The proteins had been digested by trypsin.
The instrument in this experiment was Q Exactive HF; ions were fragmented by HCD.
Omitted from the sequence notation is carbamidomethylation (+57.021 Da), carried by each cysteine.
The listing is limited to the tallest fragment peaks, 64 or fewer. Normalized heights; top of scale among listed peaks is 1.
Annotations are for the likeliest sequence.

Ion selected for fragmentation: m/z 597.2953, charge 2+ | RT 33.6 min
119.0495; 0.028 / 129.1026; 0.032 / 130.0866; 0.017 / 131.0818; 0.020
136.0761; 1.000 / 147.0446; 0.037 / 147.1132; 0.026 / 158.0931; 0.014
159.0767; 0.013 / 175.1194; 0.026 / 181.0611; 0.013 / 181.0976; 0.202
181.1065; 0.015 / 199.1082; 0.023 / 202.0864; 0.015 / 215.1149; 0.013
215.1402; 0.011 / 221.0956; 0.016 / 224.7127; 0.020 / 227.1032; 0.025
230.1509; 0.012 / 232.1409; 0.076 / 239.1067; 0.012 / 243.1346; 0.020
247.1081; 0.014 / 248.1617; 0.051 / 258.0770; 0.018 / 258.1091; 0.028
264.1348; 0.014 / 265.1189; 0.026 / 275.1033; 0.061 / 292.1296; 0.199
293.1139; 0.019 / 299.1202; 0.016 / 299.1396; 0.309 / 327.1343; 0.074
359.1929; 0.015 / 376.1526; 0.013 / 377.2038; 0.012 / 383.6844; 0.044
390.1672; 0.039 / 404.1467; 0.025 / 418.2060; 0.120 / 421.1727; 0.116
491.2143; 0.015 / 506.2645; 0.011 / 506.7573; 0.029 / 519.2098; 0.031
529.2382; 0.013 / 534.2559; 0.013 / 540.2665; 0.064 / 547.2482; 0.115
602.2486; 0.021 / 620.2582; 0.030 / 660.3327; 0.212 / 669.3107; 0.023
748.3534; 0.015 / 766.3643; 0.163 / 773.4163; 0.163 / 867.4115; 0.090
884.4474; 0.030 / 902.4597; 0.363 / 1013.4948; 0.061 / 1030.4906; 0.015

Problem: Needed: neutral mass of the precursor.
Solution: The expression (m/z − 1.00728) × 2 evaluates to 1192.576 Da.

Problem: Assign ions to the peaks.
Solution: 175.12 y1, 232.14 y2, 418.21 y4, 547.25 y5, 660.33 y6, 773.42 y7, 902.46 y8, 292.13 b2, 421.17 b3, 534.26 b4, 158.09 y1-NH3, 215.11 y2-NH3, 529.24 y5-H2O, 265.12 y5-H2O++, 884.45 y8-H2O, 1013.49 y9-NH3, 506.76 y9-H2O++, 275.10 b2-NH3, 404.15 b3-NH3, 264.13 a2, 506.26 a4, 215.14 EI-CO internal, 243.13 EI internal, 258.11 QE internal, 136.08 Y immonium

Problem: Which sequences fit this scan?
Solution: YQEIIEGEGR
Posterior probability: 0.99

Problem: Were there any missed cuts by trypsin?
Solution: No site was missed.

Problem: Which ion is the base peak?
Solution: The peak at m/z 136.0761 is assigned to Y immonium, which represents the immonium ion of tyrosine.